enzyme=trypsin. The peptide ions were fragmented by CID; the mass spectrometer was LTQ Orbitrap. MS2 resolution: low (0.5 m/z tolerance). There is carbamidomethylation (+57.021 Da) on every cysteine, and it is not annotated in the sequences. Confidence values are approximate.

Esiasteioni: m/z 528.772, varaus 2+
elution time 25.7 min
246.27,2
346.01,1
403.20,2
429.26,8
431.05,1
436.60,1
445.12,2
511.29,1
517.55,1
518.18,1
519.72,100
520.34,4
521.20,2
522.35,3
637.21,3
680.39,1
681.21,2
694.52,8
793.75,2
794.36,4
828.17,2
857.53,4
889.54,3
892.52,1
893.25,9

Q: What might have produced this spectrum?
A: QAYGDYLVK [firm]

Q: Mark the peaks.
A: 246.27 is y2 | 429.26 is y7^2 | 519.72 is precursor-H2O^2 | 522.35 is y4 | 680.39 is b6-H2O | 681.21 is b6-NH3 | 694.52 is y6 | 794.36 is b7-NH3 | 857.53 is y7 | 892.52 is b8-H2O

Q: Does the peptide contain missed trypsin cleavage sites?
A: Count: 0.

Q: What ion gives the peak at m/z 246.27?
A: Assignment for m/z 246.27: y2, i.e. the last 2 residues (VK), charge 1+.

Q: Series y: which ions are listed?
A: y2, y4, y6 and y7.

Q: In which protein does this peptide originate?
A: Transketolase family protein (LNN31_01860, A0ABY6HFL7, Acetobacterium wieringae), residues 9 to 17 (not unique: other genes encoding it, 1).